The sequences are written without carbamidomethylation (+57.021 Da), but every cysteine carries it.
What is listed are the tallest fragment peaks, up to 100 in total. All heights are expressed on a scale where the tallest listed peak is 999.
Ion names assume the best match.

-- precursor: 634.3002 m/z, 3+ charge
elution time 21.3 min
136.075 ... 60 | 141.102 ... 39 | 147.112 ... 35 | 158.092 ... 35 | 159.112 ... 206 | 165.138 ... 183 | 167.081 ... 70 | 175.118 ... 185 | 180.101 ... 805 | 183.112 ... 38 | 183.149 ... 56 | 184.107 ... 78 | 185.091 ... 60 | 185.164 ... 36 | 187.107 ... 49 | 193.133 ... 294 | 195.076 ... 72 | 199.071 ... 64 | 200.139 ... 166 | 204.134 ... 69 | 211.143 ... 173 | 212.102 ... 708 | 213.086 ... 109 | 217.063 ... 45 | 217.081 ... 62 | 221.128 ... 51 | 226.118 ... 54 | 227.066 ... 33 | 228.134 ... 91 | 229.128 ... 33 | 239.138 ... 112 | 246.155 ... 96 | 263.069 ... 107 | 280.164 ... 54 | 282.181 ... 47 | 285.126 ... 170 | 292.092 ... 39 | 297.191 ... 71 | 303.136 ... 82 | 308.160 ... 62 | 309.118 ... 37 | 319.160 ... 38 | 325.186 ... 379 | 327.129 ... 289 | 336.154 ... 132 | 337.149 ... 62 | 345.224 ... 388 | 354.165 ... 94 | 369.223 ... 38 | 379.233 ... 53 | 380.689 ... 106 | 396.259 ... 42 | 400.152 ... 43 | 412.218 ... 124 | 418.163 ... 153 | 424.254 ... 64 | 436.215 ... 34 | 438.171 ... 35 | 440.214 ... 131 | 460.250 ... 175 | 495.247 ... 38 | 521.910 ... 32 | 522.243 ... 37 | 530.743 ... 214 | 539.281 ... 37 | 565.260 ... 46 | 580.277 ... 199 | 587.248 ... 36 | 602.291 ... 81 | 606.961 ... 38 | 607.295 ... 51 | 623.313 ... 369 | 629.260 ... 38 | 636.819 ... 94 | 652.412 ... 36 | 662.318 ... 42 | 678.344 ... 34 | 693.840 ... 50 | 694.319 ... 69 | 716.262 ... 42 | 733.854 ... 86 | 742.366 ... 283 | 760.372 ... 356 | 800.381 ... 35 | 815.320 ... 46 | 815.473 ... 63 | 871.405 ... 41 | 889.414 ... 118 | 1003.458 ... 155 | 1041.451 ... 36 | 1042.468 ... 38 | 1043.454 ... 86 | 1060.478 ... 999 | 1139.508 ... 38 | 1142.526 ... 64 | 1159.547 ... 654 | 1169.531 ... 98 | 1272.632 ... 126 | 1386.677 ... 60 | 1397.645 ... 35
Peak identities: 175.118 [y_1] | 246.155 [y_2] | 345.224 [y_3] | 460.250 [y_4] | 623.313 [y_5] | 760.372 [y_6] | 380.689 [y_6++] | 889.414 [y_7] | 1003.458 [y_8] | 1060.478 [y_9] | 530.743 [y_9++] | 1159.547 [y_10] | 580.277 [y_10++] | 1272.632 [y_11] | 636.819 [y_11++] | 1386.677 [y_12] | 693.840 [y_12++] | 742.366 [y_13++] | 495.247 [y_13+++] | 303.136 [b_2] | 418.163 [b_3] | 629.260 [b_5] | 158.092 [y_1-NH3] | 229.128 [y_2-NH3] | 871.405 [y_7-H2O] | 1042.468 [y_9-H2O] | 1043.454 [y_9-NH3] | 1142.526 [y_10-NH3] | 733.854 [y_13-NH3++] | 239.138 [b_2-CH4SO] | 285.126 [b_2-H2O] | 354.165 [b_3-CH4SO] | 400.152 [b_3-H2O] | 565.260 [b_5-CH4SO] | 678.344 [b_6-CH4SO] | 184.107 [int. PN-CO] | 185.091 [int. DP-CO] | 200.139 [int. NI-CO] | 212.102 [int. PN] | 213.086 [int. DP] | 228.134 [int. NI] | 263.069 [int. M(+15.99)D] | 325.186 [int. PNI] | 327.129 [int. DPN] | 424.254 [int. PNIV] | 438.171 [int. GNEH] | 440.214 [int. DPNI] | 136.075 [imm Y]
Best match: (+42.01)-IM(+15.99)DPNIVGNEHYDVAR
ID confidence: fairly confident
Other possibilities: none
Theoretical neutral mass: 1899.8785 Da
Precursor error: +0.1 ppm
Cleavages seen: 14 of 15
Protein match: ATP synthase F(1) complex catalytic subunit beta, mitochondrial (Atp5f1b, P56480)
Position in protein: 407-422
Protein's organism: Mus musculus
Precursor neutral mass: 1899.879 Da

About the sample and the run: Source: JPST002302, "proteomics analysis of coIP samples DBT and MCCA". Species: Mus musculus. Digest: trypsin. The instrument was Q Exactive, and the fragmentation method was HCD.